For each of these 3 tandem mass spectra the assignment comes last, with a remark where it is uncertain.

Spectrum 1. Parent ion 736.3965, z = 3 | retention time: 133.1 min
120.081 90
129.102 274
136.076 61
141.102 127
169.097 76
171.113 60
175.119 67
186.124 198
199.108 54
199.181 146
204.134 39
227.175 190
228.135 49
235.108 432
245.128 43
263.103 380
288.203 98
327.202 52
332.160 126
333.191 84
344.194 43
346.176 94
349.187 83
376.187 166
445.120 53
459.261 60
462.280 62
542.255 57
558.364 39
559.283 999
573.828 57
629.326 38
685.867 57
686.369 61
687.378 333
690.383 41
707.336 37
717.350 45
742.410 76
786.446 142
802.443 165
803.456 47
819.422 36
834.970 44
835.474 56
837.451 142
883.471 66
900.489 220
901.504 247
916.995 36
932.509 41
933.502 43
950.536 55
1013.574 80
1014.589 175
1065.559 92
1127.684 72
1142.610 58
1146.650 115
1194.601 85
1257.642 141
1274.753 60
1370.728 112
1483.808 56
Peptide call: DFLYK[Carbamidomethyl]IIDELNVKPEGTR, probability 90%
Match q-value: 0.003
Protein match: Collagen alpha-3(VI) chain (COL6A3, P12111)
Residues the ladder does not order: D1-F2, P14-E15, G16-T17
Peak labels:
175.12 y1+
333.19 y3+
559.28 y5+
687.38 y6+
344.19 y6++
786.45 y7+
900.49 y8+
1013.57 y9+
1142.61 y10+
1257.64 y11+
629.33 y11++
1370.73 y12+
685.87 y12++
1483.81 y13+
742.41 y13++
834.97 y14++
263.10 b2+
376.19 b3+
837.45 b6+
950.54 b7+
1065.56 b8+
1194.60 b9+
542.26 y5-NH3+
883.47 y8-NH3+
707.34 b5-NH3+
933.50 b7-NH3+
235.11 a2+
199.18 II-CO internal
227.18 II internal
228.14 LN internal
327.20 LNV internal
349.19 YK[Carbamidomethyl] internal
120.08 F immonium
136.08 Y immonium
686.37 y12++ 13C
835.47 y14++ 13C
901.50 y8+ 13C

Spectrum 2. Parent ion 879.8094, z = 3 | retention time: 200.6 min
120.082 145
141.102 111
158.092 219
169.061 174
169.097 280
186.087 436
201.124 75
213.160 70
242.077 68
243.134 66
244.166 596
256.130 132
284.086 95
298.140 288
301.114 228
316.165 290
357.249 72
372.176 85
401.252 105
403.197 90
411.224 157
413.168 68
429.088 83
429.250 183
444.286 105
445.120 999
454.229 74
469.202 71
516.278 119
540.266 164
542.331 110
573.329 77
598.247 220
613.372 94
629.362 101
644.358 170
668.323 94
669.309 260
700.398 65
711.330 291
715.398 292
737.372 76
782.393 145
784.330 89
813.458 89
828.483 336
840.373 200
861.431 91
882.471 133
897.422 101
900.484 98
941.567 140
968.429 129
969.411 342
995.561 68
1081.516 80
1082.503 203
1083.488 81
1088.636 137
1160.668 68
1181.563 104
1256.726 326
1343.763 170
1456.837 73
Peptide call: NADPAELEQIVLSPAFILAAESLPK at M+1, probability 55% / NADPAELEQ[Deamidated]IVLSPAFILAAESLPK, probability 35%
The extra dalton could be deamidation or an isotope peak.
Protein match: Collagen alpha-3(VI) chain (COL6A3, P12111)
Peak labels under the best match:
244.17 y2+
357.25 y3+
444.29 y4+
573.33 y5+
644.36 y6+
715.40 y7+
828.48 y8+
941.57 y9+
1088.64 y10+
1256.73 y12+
1343.76 y13+
1456.84 y14+
186.09 b2+
301.11 b3+
469.20 b5+
598.25 b6+
711.33 b7+
840.37 b8+
968.43 b9+
1081.52 b10+
169.06 b2-NH3+
284.09 b3-NH3+
158.09 a2+
141.10 PA-CO internal
169.10 PA internal
201.12 LS internal
213.16 IV internal
243.13 EL internal
256.13 SPA internal
298.14 PAE internal
316.17 PAF internal
372.18 ELE internal
403.20 SPAF internal
411.22 PAEL internal
413.17 DPAE internal
429.25 PAFI internal
540.27 PAELE internal
542.33 PAFIL internal
613.37 PAFILA internal
668.32 PAELEQ internal
120.08 F immonium
1082.50 b10+ 13C

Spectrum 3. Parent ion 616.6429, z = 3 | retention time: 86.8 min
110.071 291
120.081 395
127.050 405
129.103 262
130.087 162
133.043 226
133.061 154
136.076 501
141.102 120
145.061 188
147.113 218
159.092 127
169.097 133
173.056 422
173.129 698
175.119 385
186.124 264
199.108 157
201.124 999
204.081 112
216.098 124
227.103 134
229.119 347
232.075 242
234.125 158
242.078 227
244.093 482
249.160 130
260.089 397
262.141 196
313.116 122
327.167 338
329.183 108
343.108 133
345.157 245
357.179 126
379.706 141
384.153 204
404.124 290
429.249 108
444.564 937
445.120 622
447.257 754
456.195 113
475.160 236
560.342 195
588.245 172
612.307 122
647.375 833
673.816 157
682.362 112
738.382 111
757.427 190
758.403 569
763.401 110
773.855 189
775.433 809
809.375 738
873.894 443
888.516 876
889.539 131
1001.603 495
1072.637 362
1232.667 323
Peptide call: GDSIDQC[Carbamidomethyl]ALIQSIK[Carbamidomethyl]DK, probability 90%
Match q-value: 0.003
Protein match: Collagen alpha-3(VI) chain (COL6A3, P12111)
Residues the ladder does not order: G1-D2, D5-Q6
Peak labels:
147.11 y1+
262.14 y2+
447.26 y3+
560.34 y4+
647.38 y5+
775.43 y6+
888.52 y7+
1001.60 y8+
1072.64 y9+
1232.67 y10+
738.38 y12++
173.06 b2+
260.09 b3+
129.10 y1-H2O+
130.09 y1-NH3+
429.25 y3-H2O+
757.43 y6-H2O+
758.40 y6-NH3+
379.71 y6-NH3++
242.08 b3-H2O+
145.06 a2+
329.18 IQS internal
345.16 C[Carbamidomethyl]AL internal
357.18 IDQ internal
404.12 DQC[Carbamidomethyl] internal
475.16 DQC[Carbamidomethyl]A internal
133.04 C(cam) immonium

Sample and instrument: The sample was obtained from Homo sapiens. Sample conditions: material: umbilical artery; treatment: decellularized (CHAPS then SDS detergent). Peptides were produced with trypsin as the protease. Instrument: LTQ (fragmentation by HCD).